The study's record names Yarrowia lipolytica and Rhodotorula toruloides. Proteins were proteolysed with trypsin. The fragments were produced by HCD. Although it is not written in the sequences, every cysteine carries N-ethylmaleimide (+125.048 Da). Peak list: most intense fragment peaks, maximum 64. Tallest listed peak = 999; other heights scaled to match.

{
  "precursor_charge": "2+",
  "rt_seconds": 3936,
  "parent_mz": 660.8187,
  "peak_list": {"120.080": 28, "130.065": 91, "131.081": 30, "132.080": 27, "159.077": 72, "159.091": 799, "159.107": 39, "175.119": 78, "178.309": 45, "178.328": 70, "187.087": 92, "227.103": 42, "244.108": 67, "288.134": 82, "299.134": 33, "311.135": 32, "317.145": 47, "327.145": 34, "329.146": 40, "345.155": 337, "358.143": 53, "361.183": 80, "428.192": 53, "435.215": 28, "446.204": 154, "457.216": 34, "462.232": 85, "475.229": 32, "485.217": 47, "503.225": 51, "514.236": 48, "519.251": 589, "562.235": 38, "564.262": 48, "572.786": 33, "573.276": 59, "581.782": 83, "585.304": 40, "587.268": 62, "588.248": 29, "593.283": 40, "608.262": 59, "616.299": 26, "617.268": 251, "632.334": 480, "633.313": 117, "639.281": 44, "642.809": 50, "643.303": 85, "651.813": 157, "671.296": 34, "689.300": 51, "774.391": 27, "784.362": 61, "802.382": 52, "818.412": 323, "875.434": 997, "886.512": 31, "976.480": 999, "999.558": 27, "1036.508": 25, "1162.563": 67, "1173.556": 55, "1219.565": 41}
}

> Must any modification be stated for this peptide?
The answer is no.

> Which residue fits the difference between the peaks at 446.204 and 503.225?
The separation is 57.021, consistent with glycine (G) at residue mass 57.021.

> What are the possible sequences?
TGWTGWLGTGER - 99%

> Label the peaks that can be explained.
175.119 = y1, 361.183 = y3, 462.232 = y4, 519.251 = y5, 632.334 = y6, 818.412 = y7, 875.434 = y8, 976.480 = y9, 1162.563 = y10, 581.782 = y10++, 1219.565 = y11, 159.077 = b2, 345.155 = b3, 446.204 = b4, 503.225 = b5, 689.300 = b6, 802.382 = b7, 572.786 = y10-H2O++, 573.276 = y10-NH3++, 327.145 = b3-H2O, 428.192 = b4-H2O, 485.217 = b5-H2O, 671.296 = b6-H2O, 131.081 = a2, 475.229 = a5, 774.391 = a7, 651.813 = precursor-H2O++, 244.108 = internal-GW, 288.134 = internal-WT, 159.091 = imm W

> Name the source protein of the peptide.
Uncharacterized protein (AAT19DRAFT_12309, A0A2T0AFV3, Rhodotorula toruloides), residues 186 to 197 (other genes whose proteins hold it: 1).

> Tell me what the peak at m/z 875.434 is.
m/z 875.434 is due to y8, that is, the last 8 residues (GWLGTGER), charge 1+.

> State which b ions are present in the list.
b2, b3, b4, b5, b6 and b7.